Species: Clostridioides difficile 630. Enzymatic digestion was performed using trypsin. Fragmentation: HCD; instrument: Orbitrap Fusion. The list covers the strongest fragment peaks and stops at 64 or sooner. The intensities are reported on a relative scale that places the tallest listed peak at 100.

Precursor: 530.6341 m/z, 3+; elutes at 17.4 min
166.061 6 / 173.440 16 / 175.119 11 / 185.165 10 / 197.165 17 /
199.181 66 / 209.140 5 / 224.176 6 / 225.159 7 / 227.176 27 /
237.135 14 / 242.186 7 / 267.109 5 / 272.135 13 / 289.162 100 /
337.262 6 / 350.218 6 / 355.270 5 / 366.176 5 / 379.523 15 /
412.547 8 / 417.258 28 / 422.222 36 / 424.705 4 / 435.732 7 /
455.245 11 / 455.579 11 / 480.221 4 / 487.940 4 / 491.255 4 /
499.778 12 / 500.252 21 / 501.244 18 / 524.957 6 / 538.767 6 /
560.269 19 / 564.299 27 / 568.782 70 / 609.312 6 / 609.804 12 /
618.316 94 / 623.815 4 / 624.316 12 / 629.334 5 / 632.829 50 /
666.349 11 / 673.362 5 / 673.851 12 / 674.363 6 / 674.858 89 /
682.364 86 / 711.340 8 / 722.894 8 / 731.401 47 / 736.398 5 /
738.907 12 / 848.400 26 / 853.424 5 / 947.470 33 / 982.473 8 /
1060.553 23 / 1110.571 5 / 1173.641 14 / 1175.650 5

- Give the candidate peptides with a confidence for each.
  KLIVHENVRPDNR (0.99)

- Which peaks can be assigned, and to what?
  * 289.162 = y(2)
* 618.316 = y(10)++
* 674.858 = y(11)++
* 568.782 = y(9)++
* 199.181 = int. LI-CO
* 731.401 = y(12)++
* 227.176 = int. LI
* 500.252 = y(8)++
* 560.269 = y(9)-NH3++
* 501.244 = y(4)
* 237.135 = int. VH
* 272.135 = y(2)-NH3
* 609.804 = y(10)-NH3++
* 175.119 = y(1)
* 666.349 = y(11)-NH3++
* 982.473 = y(8)-NH3
* 412.547 = y(10)+++
* 722.894 = y(12)-NH3++
* 225.159 = b(2)-NH3
* 435.732 = y(7)++
* 242.186 = b(2)
* 609.312 = y(10)-H2O++
* 224.176 = b(2)-H2O
* 337.262 = b(3)-H2O
* 350.218 = int. IVH
* 524.957 = prec-NH3+++
* 366.176 = int. VHE
* 853.424 = y(7)-NH3
* 355.270 = b(3)
* 267.109 = int. HE
* 209.140 = int. VH-CO
* 480.221 = int. VHEN